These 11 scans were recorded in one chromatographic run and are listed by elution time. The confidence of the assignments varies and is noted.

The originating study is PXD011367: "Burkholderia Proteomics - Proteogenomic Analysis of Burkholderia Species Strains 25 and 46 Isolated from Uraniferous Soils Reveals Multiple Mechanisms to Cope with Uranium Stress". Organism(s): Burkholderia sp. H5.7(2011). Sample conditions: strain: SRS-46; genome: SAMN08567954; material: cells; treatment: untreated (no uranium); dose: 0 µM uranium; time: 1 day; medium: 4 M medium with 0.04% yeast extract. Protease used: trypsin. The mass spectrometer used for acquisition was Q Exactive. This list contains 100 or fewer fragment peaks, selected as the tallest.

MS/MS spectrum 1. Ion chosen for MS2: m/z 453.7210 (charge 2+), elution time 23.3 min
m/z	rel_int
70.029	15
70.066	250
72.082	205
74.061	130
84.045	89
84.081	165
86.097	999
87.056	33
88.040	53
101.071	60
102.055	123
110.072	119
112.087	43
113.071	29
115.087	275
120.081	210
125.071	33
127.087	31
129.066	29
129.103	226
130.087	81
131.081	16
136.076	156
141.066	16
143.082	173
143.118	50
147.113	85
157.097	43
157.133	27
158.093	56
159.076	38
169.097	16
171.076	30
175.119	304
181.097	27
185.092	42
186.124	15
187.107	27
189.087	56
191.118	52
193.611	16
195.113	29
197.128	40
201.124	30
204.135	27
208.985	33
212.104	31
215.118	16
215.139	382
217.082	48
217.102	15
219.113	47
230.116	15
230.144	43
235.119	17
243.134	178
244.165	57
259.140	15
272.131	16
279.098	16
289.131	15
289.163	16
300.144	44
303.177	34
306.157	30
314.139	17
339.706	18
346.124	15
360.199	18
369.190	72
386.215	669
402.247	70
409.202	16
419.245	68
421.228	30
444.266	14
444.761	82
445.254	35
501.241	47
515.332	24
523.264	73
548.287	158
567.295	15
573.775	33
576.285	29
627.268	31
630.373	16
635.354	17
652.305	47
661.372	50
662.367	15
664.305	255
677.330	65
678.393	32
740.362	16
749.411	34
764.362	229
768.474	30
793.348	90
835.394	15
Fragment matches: 84.045 (imm(E-H2O)); 86.097 (imm(L/I)); 102.055 (imm(E)); 112.087 (imm(R-NH3)); 115.087 (a2); 125.071 (b2-H2O); 143.082 (b2); 158.093 (y1-NH3); 175.119 (y1); 212.104 (b3-H2O); 230.116 (b3); 289.131 (y2-NH3); 306.157 (y2); 346.124 (internal SEE); 409.202 (y7-H2O++); 419.245 (y3); 548.287 (y4); 677.330 (y5); 764.362 (y6); 835.394 (y7)
Peptide call: AASEELMR (98%)
Monoisotopic mass: 905.4277 Da
Error: -0.2 ppm
Bond coverage: 7 of 7
Neutral mass: 905.427 Da
Probable second peptide in the scan: LEYDPNR (2+, m/z 453.72): 243.134 (b2); 289.163 (y2); 386.215 (y3); 501.241 (y4); 664.305 (y5); 793.348 (y6)

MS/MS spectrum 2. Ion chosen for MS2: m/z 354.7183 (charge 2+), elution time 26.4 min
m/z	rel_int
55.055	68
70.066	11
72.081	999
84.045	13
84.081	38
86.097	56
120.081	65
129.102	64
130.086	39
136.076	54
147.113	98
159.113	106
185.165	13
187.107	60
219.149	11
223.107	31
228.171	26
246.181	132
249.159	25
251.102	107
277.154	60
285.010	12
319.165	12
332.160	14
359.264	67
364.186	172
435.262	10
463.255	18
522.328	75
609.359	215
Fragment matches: none
Peptide call: unassigned
Neutral mass: 707.422 Da

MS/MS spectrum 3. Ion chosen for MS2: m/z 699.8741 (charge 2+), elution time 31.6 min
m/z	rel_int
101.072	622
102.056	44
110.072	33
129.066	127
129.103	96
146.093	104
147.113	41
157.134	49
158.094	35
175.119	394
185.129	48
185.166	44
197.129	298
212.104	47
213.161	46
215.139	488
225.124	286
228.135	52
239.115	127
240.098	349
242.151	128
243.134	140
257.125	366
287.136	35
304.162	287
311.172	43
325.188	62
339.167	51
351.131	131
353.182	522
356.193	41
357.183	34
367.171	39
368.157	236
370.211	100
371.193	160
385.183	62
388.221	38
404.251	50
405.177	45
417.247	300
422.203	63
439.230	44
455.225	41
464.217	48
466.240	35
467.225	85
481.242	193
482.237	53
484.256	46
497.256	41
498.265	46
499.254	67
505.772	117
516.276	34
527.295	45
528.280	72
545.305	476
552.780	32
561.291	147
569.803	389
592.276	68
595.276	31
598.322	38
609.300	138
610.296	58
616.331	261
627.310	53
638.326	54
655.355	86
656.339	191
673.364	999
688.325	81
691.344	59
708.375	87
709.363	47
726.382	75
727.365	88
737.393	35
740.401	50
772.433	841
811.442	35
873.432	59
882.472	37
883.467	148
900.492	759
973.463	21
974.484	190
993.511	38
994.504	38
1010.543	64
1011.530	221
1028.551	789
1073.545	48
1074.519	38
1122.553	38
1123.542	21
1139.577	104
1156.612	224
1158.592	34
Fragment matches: 101.072 (imm(Q)); 102.056 (a1); 158.094 (y1-NH3); 175.119 (y1); 215.139 (a2); 225.124 (b2-H2O); 228.135 (internal QV); 242.151 (internal LQ); 243.134 (b2); 257.125 (internal QQ); 287.136 (y2-NH3); 304.162 (y2); 353.182 (b3-H2O); 356.193 (internal QQV); 370.211 (internal LQQ); 371.193 (b3); 385.183 (internal QQQ); 417.247 (y3); 481.242 (b4-H2O); 498.265 (internal LQQQ); 499.254 (b4); 505.772 (y8-H2O++); 527.295 (y4-H2O); 528.280 (y4-NH3); 545.305 (y4); 569.803 (y9-H2O++); 609.300 (b5-H2O); 627.310 (b5); 655.355 (y5-H2O); 656.339 (y5-NH3); 673.364 (y5); 708.375 (b6-H2O); 726.382 (b6); 772.433 (y6); 883.467 (y7-NH3); 900.492 (y7); 1010.543 (y8-H2O); 1011.530 (y8-NH3); 1028.551 (y8); 1139.577 (y9-NH3); 1156.612 (y9)
Peptide call: ELQQQVQQLER (99%)
Monoisotopic mass: 1397.7263 Da
Error: +5.3 ppm
Bond coverage: 9 of 10
Neutral mass: 1397.734 Da
Probable second peptide in the scan: LAPSAAQTGTQVTEQPDGSLK (3+, m/z 700.36): 147.113 (y1); 185.129 (b2); 404.251 (y4); 616.331 (y6); 740.401 (b8); 873.432 (y8); 974.484 (y9); 1073.545 (y10)

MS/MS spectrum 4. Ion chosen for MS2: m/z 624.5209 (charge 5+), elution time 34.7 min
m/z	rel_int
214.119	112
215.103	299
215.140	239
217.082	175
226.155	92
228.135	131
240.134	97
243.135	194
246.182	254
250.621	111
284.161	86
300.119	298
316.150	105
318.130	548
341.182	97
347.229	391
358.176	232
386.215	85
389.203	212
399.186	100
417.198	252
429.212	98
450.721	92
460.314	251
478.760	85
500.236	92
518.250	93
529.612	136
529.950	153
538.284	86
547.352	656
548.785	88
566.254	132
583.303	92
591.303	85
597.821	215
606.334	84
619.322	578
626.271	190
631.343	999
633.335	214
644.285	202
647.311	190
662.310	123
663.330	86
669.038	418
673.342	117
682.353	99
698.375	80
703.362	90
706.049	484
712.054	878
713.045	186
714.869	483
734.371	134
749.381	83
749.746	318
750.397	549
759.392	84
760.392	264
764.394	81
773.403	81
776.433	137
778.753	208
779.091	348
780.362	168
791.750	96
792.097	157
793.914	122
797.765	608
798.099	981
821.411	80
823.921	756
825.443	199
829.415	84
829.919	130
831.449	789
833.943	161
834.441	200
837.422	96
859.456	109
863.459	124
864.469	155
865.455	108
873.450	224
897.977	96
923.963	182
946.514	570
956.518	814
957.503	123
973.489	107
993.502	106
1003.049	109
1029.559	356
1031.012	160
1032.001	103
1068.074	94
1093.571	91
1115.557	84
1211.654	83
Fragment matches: none
Peptide call: unknown
Neutral mass: 3117.568 Da

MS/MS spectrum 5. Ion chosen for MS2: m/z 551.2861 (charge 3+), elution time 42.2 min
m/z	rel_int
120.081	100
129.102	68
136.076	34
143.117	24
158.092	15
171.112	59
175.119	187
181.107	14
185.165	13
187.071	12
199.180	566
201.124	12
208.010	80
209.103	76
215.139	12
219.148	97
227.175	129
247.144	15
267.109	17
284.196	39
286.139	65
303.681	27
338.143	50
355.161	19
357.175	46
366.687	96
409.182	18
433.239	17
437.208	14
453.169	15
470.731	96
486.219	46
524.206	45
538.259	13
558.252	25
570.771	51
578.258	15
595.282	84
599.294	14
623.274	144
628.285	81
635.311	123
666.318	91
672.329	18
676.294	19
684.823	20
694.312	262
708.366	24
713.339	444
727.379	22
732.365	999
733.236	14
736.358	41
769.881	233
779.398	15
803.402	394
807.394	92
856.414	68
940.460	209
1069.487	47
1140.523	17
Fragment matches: none
Peptide call: no peptide assigned
Neutral mass: 1650.836 Da

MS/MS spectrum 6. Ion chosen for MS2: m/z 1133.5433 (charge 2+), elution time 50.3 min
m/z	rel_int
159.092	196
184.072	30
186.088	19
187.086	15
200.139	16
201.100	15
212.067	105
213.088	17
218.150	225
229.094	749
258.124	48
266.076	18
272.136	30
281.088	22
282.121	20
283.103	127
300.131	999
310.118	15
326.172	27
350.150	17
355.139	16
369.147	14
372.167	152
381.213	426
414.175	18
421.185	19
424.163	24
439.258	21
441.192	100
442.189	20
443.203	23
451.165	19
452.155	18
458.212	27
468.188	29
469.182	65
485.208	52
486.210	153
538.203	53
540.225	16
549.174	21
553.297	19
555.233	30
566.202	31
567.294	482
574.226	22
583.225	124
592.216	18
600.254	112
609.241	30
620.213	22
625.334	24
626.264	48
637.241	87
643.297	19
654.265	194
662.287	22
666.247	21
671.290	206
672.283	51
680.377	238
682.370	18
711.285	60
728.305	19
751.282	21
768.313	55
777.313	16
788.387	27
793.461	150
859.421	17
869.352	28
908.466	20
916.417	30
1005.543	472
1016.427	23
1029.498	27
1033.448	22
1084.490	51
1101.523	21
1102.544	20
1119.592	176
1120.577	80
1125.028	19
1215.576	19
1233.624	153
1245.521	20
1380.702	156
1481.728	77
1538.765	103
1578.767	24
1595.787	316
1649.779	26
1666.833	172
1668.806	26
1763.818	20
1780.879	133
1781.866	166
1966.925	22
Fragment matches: none
Peptide call: none found
Neutral mass: 2265.072 Da

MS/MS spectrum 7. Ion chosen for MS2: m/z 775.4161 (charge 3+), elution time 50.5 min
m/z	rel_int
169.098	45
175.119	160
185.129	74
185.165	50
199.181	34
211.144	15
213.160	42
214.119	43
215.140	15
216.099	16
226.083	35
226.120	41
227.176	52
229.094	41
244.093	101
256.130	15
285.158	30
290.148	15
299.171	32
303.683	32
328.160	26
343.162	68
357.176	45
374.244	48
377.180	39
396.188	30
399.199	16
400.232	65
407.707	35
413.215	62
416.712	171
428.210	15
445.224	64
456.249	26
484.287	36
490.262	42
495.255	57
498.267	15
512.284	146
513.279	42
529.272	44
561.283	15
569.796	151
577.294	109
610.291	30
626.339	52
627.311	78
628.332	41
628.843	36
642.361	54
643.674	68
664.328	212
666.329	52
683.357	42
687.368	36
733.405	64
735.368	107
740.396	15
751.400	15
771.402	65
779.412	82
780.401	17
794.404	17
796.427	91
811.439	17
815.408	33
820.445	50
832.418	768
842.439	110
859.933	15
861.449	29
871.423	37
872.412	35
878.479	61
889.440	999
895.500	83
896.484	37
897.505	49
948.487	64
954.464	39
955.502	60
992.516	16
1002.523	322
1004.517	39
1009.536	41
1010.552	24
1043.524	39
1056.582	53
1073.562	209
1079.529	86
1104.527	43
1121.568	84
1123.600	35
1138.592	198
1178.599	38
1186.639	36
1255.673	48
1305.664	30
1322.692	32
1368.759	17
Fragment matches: none
Peptide call: not identified
Neutral mass: 2323.226 Da

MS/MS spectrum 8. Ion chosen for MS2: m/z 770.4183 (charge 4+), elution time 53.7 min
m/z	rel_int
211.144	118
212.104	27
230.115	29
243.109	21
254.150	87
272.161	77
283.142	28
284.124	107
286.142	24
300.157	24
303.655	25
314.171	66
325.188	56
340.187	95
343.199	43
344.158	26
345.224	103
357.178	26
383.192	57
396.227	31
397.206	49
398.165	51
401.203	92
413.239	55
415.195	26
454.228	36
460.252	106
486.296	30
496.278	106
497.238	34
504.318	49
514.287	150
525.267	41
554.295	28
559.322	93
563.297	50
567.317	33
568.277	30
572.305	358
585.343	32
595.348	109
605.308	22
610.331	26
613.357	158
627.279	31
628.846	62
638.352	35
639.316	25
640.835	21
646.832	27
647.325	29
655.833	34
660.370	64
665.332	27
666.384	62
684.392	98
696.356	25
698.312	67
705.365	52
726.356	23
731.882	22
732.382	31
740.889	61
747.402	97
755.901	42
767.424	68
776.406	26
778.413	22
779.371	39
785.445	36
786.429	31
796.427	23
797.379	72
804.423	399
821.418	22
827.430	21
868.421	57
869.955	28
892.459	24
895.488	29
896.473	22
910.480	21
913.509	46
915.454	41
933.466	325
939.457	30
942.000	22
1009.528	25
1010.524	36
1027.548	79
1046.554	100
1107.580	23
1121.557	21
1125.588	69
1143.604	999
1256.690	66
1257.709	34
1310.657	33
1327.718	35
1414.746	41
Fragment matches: 211.144 (internal LP); 212.104 (internal NP); 230.115 (internal TQ); 243.109 (internal QN); 254.150 (b3-H2O); 272.161 (b3); 283.142 (internal NPA); 284.124 (internal PAD); 286.142 (internal ADV); 300.157 (internal VAE); 314.171 (internal AEL); 340.187 (internal PLE); 343.199 (internal AALS); 344.158 (internal TQN); 345.224 (y3); 357.178 (internal ADVA); 383.192 (b4-H2O); 397.206 (internal PLEG); 398.165 (internal NPAD); 401.203 (b4); 413.239 (internal VAEL); 415.195 (internal ATQN); 454.228 (internal PADVA); 460.252 (y4); 486.296 (a5); 496.278 (b5-H2O); 514.287 (b5); 525.267 (internal PADVAA); 559.322 (y5); 563.297 (y11-H2O++); 572.305 (y11++); 595.348 (b6-H2O); 613.357 (b6); 628.846 (y12++); 660.370 (y6); 666.384 (b7-H2O); 684.392 (b7); 747.402 (y7); 755.901 (y15-NH3++); 767.424 (b8-H2O); 785.445 (b8); 804.423 (y8); 895.488 (b9-H2O); 896.473 (b9-NH3); 913.509 (b9); 915.454 (y9-H2O); 933.466 (y9); 1009.528 (b10-H2O); 1010.524 (b10-NH3); 1027.548 (b10); 1046.554 (y10); 1107.580 (b11-NH3); 1125.588 (y11-H2O); 1143.604 (y11); 1256.690 (y12); 1310.657 (b13); 1327.718 (y13); 1414.746 (y14)
Peptide call: TVAELVATQNPADVAALSALPLEGSTVDAVR (99%)
Monoisotopic mass: 3077.6245 Da
Error: +6.4 ppm
Bond coverage: 21 of 30
Neutral mass: 3077.644 Da

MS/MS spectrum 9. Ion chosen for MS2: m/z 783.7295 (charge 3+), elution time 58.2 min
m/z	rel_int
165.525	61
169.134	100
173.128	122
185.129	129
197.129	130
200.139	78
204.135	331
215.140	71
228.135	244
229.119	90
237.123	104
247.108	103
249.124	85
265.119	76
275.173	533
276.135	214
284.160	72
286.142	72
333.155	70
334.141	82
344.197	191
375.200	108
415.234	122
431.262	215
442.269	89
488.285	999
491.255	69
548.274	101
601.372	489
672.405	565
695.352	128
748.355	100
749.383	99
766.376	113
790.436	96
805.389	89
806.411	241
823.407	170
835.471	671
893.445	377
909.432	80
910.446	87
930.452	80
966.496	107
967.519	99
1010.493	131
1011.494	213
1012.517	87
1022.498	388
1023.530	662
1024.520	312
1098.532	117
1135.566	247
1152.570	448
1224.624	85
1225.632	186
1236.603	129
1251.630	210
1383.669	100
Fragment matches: none
Peptide call: none found
Neutral mass: 2348.167 Da
Part of the spectrum fits: AIFTLESGFNIGNGK (2+, m/z 784.41): 185.129 (b2); 204.135 (y2); 375.200 (y4); 488.285 (y5); 806.411 (y8); 893.445 (y9); 966.496 (b9)

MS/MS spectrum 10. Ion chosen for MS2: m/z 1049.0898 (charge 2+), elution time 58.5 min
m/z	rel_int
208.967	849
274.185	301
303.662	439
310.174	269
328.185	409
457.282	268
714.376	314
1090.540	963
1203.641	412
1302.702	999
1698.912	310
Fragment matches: 274.185 (y2); 1302.702 (y11); 1698.912 (y15)
Peptide call: ILTALPDASQQTWLLTAVR (50%)
Neutral mass: 2096.165 Da

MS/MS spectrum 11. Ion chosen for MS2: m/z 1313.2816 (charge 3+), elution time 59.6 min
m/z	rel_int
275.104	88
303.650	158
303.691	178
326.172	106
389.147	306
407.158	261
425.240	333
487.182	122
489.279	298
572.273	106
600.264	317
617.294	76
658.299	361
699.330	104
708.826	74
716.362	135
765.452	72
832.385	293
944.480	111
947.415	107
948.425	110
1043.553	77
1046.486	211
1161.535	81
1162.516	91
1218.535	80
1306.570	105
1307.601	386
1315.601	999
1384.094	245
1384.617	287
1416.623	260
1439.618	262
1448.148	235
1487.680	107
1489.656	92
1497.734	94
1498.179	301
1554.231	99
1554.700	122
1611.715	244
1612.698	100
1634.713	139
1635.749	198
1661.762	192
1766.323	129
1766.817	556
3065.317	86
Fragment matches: none
Peptide call: unknown
Neutral mass: 3936.823 Da